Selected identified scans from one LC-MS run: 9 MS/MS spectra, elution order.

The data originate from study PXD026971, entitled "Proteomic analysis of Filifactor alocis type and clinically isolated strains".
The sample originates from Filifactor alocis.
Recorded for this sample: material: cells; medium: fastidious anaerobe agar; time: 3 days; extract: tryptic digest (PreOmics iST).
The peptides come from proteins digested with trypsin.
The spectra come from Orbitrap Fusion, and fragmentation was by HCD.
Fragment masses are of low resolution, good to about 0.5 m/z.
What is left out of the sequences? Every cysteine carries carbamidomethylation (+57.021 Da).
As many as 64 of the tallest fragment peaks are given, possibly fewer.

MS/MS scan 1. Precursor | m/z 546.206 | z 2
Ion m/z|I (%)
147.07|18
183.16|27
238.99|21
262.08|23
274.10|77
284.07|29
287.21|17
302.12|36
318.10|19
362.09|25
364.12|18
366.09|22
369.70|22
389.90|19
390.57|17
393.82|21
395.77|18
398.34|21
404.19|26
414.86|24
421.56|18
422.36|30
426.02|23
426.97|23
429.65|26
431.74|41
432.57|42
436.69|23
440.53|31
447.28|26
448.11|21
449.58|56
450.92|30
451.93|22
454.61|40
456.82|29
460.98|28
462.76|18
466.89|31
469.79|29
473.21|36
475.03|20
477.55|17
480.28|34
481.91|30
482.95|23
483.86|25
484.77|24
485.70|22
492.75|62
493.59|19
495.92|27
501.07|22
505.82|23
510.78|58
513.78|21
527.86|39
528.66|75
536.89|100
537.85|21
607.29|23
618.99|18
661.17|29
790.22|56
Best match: DWECHCGK (prob. 0.99)
Monoisotopic mass: 1090.3960 Da
Share of listed intensity explained: 23%
Bonds covered: 5 of 7
From protein: DNA-directed RNA polymerase subunit beta' (rpoC, D6GQ34)
Fragment matches: y1+ (147.07) | a2+ (274.10) | b2-H2O+ (284.07) | b2+ (302.12) | y3+ (364.12) | y6++ (395.77) | b7++ (473.21) | y4+ (501.07) | precursor-H2O++ (536.89) | y5+ (661.17) | y6+ (790.22)

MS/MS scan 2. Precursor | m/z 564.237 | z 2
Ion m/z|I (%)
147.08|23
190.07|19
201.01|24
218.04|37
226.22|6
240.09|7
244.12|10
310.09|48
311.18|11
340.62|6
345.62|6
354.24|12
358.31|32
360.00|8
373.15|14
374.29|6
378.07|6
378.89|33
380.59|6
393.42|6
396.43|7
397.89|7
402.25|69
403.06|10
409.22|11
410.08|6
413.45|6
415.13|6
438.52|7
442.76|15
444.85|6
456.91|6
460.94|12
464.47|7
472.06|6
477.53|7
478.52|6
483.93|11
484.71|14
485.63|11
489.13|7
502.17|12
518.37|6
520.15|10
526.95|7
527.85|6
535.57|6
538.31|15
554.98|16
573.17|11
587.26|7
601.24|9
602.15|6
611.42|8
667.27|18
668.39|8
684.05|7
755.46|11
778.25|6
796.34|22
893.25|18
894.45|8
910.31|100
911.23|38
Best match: GCNEEEVYK (prob. 0.99)
Monoisotopic mass: 1126.4601 Da
Share of listed intensity explained: 42%
Bonds covered: 7 of 8
From protein: Phosphate acetyltransferase (pta, D6GQG5)
Fragment matches: y1+ (147.08) | a2+ (190.07) | b2-NH3+ (201.01) | b2+ (218.04) | y2+ (310.09) | y3+ (409.22) | y4+ (538.31) | b5-NH3+ (573.17) | y5+ (667.27) | y5+ M+1 (668.39) | y6-H2O+ (778.25) | y6+ (796.34) | y7+ (910.31) | y7+ M+1 (911.23)

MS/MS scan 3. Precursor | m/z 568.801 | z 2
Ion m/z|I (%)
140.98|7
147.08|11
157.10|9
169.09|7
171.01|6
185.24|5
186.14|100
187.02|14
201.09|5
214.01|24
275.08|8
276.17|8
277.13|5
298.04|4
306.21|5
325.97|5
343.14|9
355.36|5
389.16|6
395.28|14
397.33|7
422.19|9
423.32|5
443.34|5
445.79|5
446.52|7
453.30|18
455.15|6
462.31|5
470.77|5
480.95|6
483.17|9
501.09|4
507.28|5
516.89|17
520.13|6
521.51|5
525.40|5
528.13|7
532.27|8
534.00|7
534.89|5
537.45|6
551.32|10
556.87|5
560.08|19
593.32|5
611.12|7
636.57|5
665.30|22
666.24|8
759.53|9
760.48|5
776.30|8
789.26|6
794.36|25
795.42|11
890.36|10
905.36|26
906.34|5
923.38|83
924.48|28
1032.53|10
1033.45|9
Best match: NVEEGSVFKK (prob. 0.99)
Monoisotopic mass: 1135.5873 Da
Share of listed intensity explained: 55%
Bonds covered: 6 of 9
From protein: Rubredoxin (HMPREF0389_01209, D6GSX2)
Fragment matches: y1+ (147.08) | a2+ (186.14) | b2+ (214.01) | y2+ (275.08) | b3-NH3+ (325.97) | b3+ (343.14) | y3+ (422.19) | y8-H2O++ (453.30) | b4-NH3+ (455.15) | y8++ (462.31) | y6+ (665.30) | y6+ M+1 (666.24) | y7-H2O+ (776.30) | y7+ (794.36) | y7+ M+1 (795.42) | y8-H2O+ (905.36) | y8+ (923.38) | y8+ M+1 (924.48)

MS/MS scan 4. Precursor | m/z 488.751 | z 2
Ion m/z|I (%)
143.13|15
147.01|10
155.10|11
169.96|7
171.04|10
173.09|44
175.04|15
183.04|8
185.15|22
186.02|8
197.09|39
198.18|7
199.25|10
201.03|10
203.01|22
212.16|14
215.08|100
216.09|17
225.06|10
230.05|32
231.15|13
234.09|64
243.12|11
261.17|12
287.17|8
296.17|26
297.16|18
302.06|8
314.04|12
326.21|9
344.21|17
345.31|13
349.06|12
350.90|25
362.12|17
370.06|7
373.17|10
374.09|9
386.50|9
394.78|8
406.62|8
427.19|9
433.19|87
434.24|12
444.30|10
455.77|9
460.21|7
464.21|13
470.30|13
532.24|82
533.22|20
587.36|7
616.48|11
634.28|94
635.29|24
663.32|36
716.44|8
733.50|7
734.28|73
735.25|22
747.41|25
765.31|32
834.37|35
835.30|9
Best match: AASIGLDDSK (prob. 0.99)
Monoisotopic mass: 975.4873 Da
Share of listed intensity explained: 25%
Bonds covered: 7 of 9
From protein: Amino acid carrier protein (agcS, D6GQT9)
Fragment matches: b2+ (143.13) | y1+ (147.01) | b3-H2O+ (212.16) | b3+ (230.05) | y2+ (234.09) | y3+ (349.06) | y4+ (464.21) | y6+ (634.28) | y6+ M+1 (635.29) | y7+ (747.41) | y8+ (834.37) | y8+ M+1 (835.30)

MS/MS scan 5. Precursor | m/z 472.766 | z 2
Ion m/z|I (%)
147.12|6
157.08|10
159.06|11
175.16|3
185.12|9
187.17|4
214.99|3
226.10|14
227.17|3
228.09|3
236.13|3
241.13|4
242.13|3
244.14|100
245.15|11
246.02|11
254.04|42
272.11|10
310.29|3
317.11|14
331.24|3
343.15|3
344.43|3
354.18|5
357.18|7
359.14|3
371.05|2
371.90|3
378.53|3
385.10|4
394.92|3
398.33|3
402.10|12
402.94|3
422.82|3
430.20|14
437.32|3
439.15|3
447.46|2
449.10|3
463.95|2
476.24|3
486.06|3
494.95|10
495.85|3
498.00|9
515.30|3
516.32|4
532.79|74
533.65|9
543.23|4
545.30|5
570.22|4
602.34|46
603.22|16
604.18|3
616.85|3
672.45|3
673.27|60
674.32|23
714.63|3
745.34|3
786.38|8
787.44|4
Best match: GTIAGGMIPK (prob. 0.99)
Monoisotopic mass: 943.5161 Da
Share of listed intensity explained: 55%
Bonds covered: 6 of 9
From protein: Acetylglutamate kinase (argB, D6GTX9)
Fragment matches: y1+ (147.12) | b2+ (159.06) | y2-H2O+ (226.10) | y2+ or a3+ (244.14) | b3-H2O+ (254.04) | b3+ (272.11) | b4+ (343.15) | y3+ (357.18) | b6-H2O+ (439.15) | y5+ (545.30) | b7-H2O+ (570.22) | y6+ (602.34) | y6+ M+1 (603.22) | y7+ (673.27) | y7+ M+1 (674.32) | y8+ (786.38) | y8+ M+1 (787.44)

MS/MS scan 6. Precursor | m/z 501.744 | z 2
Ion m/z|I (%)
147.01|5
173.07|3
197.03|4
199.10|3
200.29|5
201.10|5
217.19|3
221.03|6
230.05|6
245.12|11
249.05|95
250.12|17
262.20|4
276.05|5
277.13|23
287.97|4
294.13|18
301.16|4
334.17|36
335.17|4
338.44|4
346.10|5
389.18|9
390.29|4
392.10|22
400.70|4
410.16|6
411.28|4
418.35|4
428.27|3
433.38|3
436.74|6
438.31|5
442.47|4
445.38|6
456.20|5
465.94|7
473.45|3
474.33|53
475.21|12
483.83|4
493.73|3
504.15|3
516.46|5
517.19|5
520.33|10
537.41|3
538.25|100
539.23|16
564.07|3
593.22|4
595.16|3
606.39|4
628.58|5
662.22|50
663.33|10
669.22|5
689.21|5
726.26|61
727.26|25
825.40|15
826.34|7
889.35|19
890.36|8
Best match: LYGMPFM(ox)K (prob. 0.99)
Monoisotopic mass: 1001.4714 Da
Share of listed intensity explained: 51%
Bonds covered: 6 of 7
From protein: Large ribosomal subunit protein uL5 (rplE, D6GQ60)
Fragment matches: y1+ (147.01) | a2+ (249.05) | b2+ (277.13) | y2+ (294.13) | b3+ (334.17) | y4+ (538.25) | y4+ M+1 (539.23) | y5+ (669.22) | y6+ (726.26) | y6+ M+1 (727.26) | y7+ (889.35) | y7+ M+1 (890.36)

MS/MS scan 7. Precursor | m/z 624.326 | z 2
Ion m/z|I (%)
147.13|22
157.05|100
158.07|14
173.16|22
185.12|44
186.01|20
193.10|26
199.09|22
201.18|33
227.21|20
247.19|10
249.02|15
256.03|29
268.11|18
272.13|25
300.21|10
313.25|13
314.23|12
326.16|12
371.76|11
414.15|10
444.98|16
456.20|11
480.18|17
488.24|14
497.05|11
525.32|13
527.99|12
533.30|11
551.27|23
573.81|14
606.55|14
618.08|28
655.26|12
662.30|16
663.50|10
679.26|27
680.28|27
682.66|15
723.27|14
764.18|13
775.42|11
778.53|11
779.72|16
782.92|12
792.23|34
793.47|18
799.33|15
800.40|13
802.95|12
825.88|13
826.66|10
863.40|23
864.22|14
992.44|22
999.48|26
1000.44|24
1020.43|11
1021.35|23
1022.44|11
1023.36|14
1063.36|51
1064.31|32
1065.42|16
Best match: AIAEAIQAM(ox)WK (prob. 0.99)
Monoisotopic mass: 1246.6380 Da
Share of listed intensity explained: 38%
Bonds covered: 7 of 10
From protein: ABC transporter, substrate-binding protein, family 5 (HMPREF0389_00804, D6GQ29)
Fragment matches: y1+ (147.13) | a2+ (157.05) | b2+ (185.12) | b3+ (256.03) | b5+ (456.20) | y3+ (480.18) | y4-H2O+ (533.30) | y4+ or b6-H2O+ (551.27) | y5-NH3+ (662.30) | y5+ (679.26) | y6+ (792.23) | y7+ (863.40) | y7+ M+1 (864.22) | y8+ (992.44) | y9+ (1063.36) | y9+ M+1 (1064.31)

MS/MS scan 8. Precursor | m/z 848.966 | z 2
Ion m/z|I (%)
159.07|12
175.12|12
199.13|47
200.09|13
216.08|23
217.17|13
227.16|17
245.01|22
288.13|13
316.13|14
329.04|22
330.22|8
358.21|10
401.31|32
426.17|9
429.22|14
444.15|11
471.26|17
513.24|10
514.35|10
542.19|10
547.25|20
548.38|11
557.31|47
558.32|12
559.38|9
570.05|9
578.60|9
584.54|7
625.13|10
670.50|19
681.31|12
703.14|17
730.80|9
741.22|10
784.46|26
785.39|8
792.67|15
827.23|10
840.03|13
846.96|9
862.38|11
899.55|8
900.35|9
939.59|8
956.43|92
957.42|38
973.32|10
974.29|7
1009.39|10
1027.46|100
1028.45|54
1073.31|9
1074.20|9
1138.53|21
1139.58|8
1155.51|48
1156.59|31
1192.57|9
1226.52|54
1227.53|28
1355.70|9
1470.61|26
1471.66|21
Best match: LLDEAQAGDNIGVLLR (prob. 0.99)
Monoisotopic mass: 1695.9155 Da
Share of listed intensity explained: 65%
Bonds covered: 13 of 15
From protein: Elongation factor Tu (tuf, E8RK92)
Fragment matches: y1+ (175.12) | a2+ (199.13) | b2+ (227.16) | y2+ (288.13) | y3+ (401.31) | b4+ (471.26) | a5+ or y10++ (514.35) | b5+ (542.19) | y5+ (557.31) | y5+ M+1 (558.32) | y11++ (578.60) | y6+ (670.50) | b7+ (741.22) | y7+ (784.46) | y7+ M+1 (785.39) | y15++ (792.67) | precursor-H2O++ (840.03) | y8+ (899.55) | y9+ (956.43) | y9+ M+1 (957.42) | b10-H2O+ (1009.39) | y10+ or b10+ (1027.46) | y11-NH3+ (1138.53) | y11-NH3+ M+1 (1139.58) | y11+ (1155.51) | y11+ M+1 (1156.59) | y12+ (1226.52) | y12+ M+1 (1227.53) | y13+ (1355.70) | y14+ (1470.61) | y14+ M+1 (1471.66)

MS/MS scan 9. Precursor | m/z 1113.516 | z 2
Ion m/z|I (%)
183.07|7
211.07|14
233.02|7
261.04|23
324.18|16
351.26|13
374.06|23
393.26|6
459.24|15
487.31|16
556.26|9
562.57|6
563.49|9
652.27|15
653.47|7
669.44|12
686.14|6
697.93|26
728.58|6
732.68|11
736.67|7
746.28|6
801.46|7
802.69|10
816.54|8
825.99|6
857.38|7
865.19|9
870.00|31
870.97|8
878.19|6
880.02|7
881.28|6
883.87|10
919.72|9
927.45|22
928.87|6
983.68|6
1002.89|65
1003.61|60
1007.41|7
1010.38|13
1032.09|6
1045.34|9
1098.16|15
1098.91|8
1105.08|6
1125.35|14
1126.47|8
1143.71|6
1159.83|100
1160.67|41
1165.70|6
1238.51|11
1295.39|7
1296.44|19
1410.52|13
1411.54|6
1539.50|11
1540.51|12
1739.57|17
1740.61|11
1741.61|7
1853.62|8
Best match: YPIISIEDGLDENDWDGFK (prob. 0.99)
Monoisotopic mass: 2225.0164 Da
Share of listed intensity explained: 36%
Bonds covered: 13 of 18
From protein: Enolase (eno, D6GSK6)
Fragment matches: a2+ (233.02) | b2+ (261.04) | y3+ (351.26) | b3+ (374.06) | a4+ (459.24) | b4+ (487.31) | b5-H2O+ (556.26) | y9++ (563.49) | y5+ (652.27) | b6-H2O+ (669.44) | b7+ (816.54) | y15++ (870.00) | y7+ (881.28) | y17++ (983.68) | y8+ (1010.38) | y18++ (1032.09) | y9+ (1125.35) | y9+ M+1 (1126.47) | y10+ (1238.51) | y11+ (1295.39) | y12+ (1410.52) | y12+ M+1 (1411.54) | y13+ (1539.50) | y13+ M+1 (1540.51) | y15+ (1739.57) | y15+ M+1 (1740.61)